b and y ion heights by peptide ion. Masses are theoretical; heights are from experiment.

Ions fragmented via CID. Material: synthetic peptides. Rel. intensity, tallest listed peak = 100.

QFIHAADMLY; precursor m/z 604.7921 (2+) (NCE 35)
#1 182.0812  15 y1
#2 276.1343  2 b2
#3 295.1652  17 y2
#4 299.1608  1 b5++
#5 334.6794  1 b6++
#6 389.2183  2 b3
#7 392.1928  4 b7++
#8 410.6866  1 y7++
#9 426.2057  5 y3
#10 457.7131  40 b8++
#11 514.2551  100 b9++
#12 526.2772  3 b4
#13 541.2327  8 y4
#14 597.3143  3 b5
#15 612.2698  1 y5
#16 668.3515  6 b6
#17 683.3069  3 y6
#18 783.3784  8 b7
#19 820.3658  1 y7
#20 914.4189  51 b8
#21 933.4499  3 y8
#22 1027.5029  38 b9
#23 1080.5183  1 y9

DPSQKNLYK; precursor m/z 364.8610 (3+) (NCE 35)
#1 147.1128  9 y1
#2 212.1337  4 y3++
#3 213.0870  29 b2
#4 269.1552  6 y4++
#5 278.6399  5 b5++
#6 300.1190  3 b3
#7 310.1761  22 y2
#8 335.6614  10 b6++
#9 392.2034  7 b7++
#10 397.2320  8 y6++
#11 423.2602  26 y3
#12 428.1776  6 b4
#13 440.7480  100 y7++
#14 473.7351  9 b8++
#15 489.2744  30 y8++
#16 537.3031  14 y4
#17 556.2725  10 b5
#18 665.3981  2 y5
#19 670.3155  2 b6
#20 783.3995  1 b7
#21 793.4567  1 y6
#22 880.4887  1 y7

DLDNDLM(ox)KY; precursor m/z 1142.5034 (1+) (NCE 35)
#1 344.1452  2 b3
#2 457.2115  14 y3
#3 458.1881  5 b4
#4 570.2956  18 y4
#5 573.2151  7 b5
#6 685.3225  12 y5
#7 686.2991  18 b6
#8 799.3655  100 y6
#9 833.3345  25 b7
#10 914.3924  14 y7
#11 961.4295  28 b8
#12 1027.4764  39 y8

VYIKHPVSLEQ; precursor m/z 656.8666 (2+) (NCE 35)
#1 263.1390  32 b2
#2 276.1190  10 y2
#3 321.1921  1 b5++
#4 376.2231  12 b3
#5 389.2031  4 y3
#6 405.2112  3 y7++
#7 419.2527  1 b7++
#8 462.7687  3 b8++
#9 469.2587  3 y8++
#10 476.2351  19 y4
#11 504.3181  5 b4
#12 519.3107  8 b9++
#13 525.8007  59 y9++
#14 575.3035  18 y5
#15 583.8320  100 b10++
#16 607.3324  24 y10++
#17 641.3770  14 b5
#18 672.3563  45 y6
#19 738.4297  3 b6
#20 809.4152  35 y7
#21 837.4981  58 b7
#22 924.5302  10 b8
#23 937.5101  32 y8
#24 1037.6143  32 b9
#25 1050.5942  28 y9
#26 1166.6569  37 b10
#27 1213.6576  1 y10

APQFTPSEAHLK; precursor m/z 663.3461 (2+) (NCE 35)
#1 260.1969  2 y2
#2 297.1557  3 b3
#3 391.2138  4 y7++
#4 397.2558  3 y3
#5 441.7376  2 y8++
#6 444.2242  11 b4
#7 468.2929  7 y4
#8 515.2719  1 y9++
#9 533.7513  9 b10++
#10 545.2719  30 b5
#11 579.3011  14 y10++
#12 590.2933  8 b11++
#13 597.3355  3 y5
#14 627.8275  53 y11++
#15 642.3246  1 b6
#16 684.3675  3 y6
#17 729.3566  1 b7
#18 781.4203  100 y7
#19 858.3992  4 b8
#20 882.4680  44 y8
#21 929.4363  2 b9
#22 1029.5364  36 y9
#23 1066.4952  4 b10
#24 1157.5950  10 y10
#25 1179.5793  5 b11
#26 1254.6477  1 y11

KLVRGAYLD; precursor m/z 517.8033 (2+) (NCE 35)
#1 242.1863  1 b2
#2 247.1288  6 y2
#3 249.1815  4 b4++
#4 313.2108  1 b6++
#5 341.2547  1 b3
#6 347.6796  1 y6++
#7 394.7425  10 b7++
#8 397.2138  1 y7++
#9 410.1922  1 y3
#10 451.2845  100 b8++
#11 453.7558  1 y8++
#12 481.2293  1 y4
#13 497.3558  5 b4
#14 538.2507  1 y5
#15 554.3773  1 b5
#16 625.4144  9 b6
#17 694.3519  4 y6
#18 788.4777  17 b7
#19 793.4203  17 y7
#20 901.5618  6 b8
#21 906.5043  23 y8

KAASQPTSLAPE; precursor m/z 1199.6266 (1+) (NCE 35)
#1 358.2085  1 b4
#2 429.2344  1 y4
#3 486.2671  3 b5
#4 516.2664  1 y5
#5 583.3198  1 b6
#6 617.3141  1 y6
#7 684.3675  3 b7
#8 714.3668  5 y7
#9 771.3995  3 b8
#10 842.4254  1 y8
#11 884.4836  31 b9
#12 929.4575  1 y9
#13 955.5208  100 b10
#14 1000.4946  1 y10
#15 1052.5735  4 b11
#16 1071.5317  1 y11

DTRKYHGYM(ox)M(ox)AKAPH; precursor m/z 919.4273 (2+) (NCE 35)
#1 324.1666  4 y3
#2 373.1830  2 b3
#3 429.7145  1 b7++
#4 452.2616  1 y4
#5 501.2780  4 b4
#6 523.2987  2 y5
#7 658.2816  1 b10++
#8 664.3413  3 b5
#9 670.3341  1 y6
#10 693.8001  1 b11++
#11 733.3394  1 y12++
#12 757.8476  3 b12++
#13 793.3661  25 b13++
#14 801.4002  10 b6
#15 811.3900  5 y13++
#16 817.3695  3 y7
#17 841.8925  7 b14++
#18 858.4217  4 b7
#19 861.9138  100 y14++
#20 980.4329  1 y8
#21 1021.4850  3 b8
#22 1037.4543  7 y9
#23 1168.5204  1 b9
#24 1174.5132  4 y10
#25 1315.5558  1 b10
#26 1337.5765  2 y11
#27 1386.5929  5 b11
#28 1465.6715  2 y12
#29 1514.6879  15 b12
#30 1585.7250  22 b13

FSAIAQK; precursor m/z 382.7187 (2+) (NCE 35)
#1 147.1128  7 y1
#2 230.1499  1 y4++
#3 235.1077  39 b2
#4 265.6685  1 y5++
#5 275.1714  3 y2
#6 306.1448  6 b3
#7 309.1845  1 y6++
#8 346.2085  25 y3
#9 419.2289  7 b4
#10 459.2926  20 y4
#11 490.2660  2 b5
#12 530.3297  100 y5
#13 617.3617  36 y6
#14 618.3246  11 b6

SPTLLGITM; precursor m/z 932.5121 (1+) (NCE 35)
#1 286.1397  1 b3
#2 364.1901  1 y3
#3 399.2238  4 b4
#4 421.2115  1 y4
#5 512.3079  17 b5
#6 534.2956  8 y5
#7 569.3293  27 b6
#8 647.3796  4 y6
#9 682.4134  100 b7
#10 748.4274  3 y7
#11 783.4611  37 b8
#12 845.4801  1 y8